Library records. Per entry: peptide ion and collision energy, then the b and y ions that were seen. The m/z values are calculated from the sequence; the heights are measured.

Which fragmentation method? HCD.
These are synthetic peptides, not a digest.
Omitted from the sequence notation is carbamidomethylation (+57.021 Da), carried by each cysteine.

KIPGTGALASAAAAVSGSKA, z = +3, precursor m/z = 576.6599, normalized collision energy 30
1180.668, 615 (b14);
1109.631, 601 (b13);
1038.594, 1391 (b12);
990.521, 1193 (y12);
967.557, 2111 (b11);
919.484, 3580 (y11);
896.520, 1694 (b10);
832.452, 2864 (y10);
809.488, 2671 (b9);
800.439, 370 (y19^2);
761.415, 8207 (y9);
755.915, 491 (b18^2);
743.897, 2641 (y18^2);
738.451, 3861 (b8);
690.378, 10000 (y8);
683.888, 523 (b16^2);
640.372, 910 (b15^2);
625.367, 4093 (b7);
619.341, 9912 (y7);
590.838, 3327 (b14^2);
555.319, 5099 (b13^2);
554.330, 674 (b6);
548.304, 7568 (y6);
519.801, 6102 (b12^2);
484.282, 3181 (b11^2);
460.246, 267 (y11^2);
449.235, 9875 (y5);
448.764, 2008 (b10^2);
405.248, 2256 (b9^2);
381.211, 270 (y9^2);
369.729, 1644 (b8^2);
362.203, 4104 (y4);
345.693, 322 (y8^2);
313.187, 1400 (b7^2);
305.182, 881 (y3);
274.656, 528 (y6^2);
249.158, 520 (b5^2);
242.186, 2711 (b2);
218.150, 2015 (y2)

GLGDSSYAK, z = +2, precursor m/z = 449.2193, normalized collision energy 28
727.326, 10000 (y7);
670.304, 717 (y6);
555.277, 1335 (y5);
468.245, 335 (y4);
420.709, 404 (y8^2);
381.213, 230 (y3);
228.134, 493 (b3);
218.150, 386 (y2);
171.113, 2197 (b2);
147.113, 879 (y1)

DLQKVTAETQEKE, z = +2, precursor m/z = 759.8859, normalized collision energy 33
1243.616, 804 (b11);
1162.595, 4746 (y10);
1114.574, 463 (b10);
1034.500, 7236 (y9);
986.515, 676 (b9);
935.432, 10000 (y8);
885.468, 1301 (b8);
834.384, 3562 (y7);
763.347, 1516 (y6);
756.425, 997 (b7);
702.372, 641 (y12^2);
685.388, 1910 (b6);
645.830, 728 (y11^2);
634.304, 4026 (y5);
622.312, 465 (b11^2);
584.340, 7358 (b5);
581.801, 1617 (y10^2);
533.257, 1467 (y4);
485.272, 1544 (b4);
405.198, 2637 (y3);
357.177, 6016 (b3);
276.155, 8130 (y2);
229.118, 6699 (b2);
148.060, 472 (y1)